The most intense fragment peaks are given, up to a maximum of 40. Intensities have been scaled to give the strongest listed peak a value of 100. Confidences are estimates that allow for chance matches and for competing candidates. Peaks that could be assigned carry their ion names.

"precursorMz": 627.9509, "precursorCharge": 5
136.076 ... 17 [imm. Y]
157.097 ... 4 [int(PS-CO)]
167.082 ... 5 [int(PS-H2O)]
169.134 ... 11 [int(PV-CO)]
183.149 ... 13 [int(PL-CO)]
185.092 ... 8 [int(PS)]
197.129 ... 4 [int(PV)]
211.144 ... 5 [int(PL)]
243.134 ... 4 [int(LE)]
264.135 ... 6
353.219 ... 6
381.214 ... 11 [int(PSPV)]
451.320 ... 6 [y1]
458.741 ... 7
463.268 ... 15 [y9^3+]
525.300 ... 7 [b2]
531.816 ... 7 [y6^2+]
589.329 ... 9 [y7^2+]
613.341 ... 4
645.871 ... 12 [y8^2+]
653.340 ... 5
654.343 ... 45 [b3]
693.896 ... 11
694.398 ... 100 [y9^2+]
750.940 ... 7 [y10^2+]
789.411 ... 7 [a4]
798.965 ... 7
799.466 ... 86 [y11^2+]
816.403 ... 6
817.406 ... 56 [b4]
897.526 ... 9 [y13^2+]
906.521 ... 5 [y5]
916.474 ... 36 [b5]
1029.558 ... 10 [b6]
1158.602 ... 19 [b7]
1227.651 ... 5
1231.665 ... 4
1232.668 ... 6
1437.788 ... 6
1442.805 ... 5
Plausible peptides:
#1 [TMTpro]-GYEYVLEPSPVPLPLDRPQETK[TMTpro] (very high, 99%)
Mods: a TMTpro tag on the N-terminus and a TMTpro tag on K22 | Molecular formula: C132[13C]14H229N29[15N]4O42 | Share of listed intensity explained: 87% | Backbone bonds with an ion: 15 of 21 | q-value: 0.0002 | Order not fixed by the main ion series: G1-Y2, P8-S9, P10-V11, P18-T21

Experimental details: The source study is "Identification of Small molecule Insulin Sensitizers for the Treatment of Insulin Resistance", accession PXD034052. Taxonomy: Mus musculus. Recorded for this sample: multiplex: pooled TMTpro-16plex channels of mixed experimental conditions. Proteins were proteolysed with trypsin. Acquired on Orbitrap Eclipse with HCD.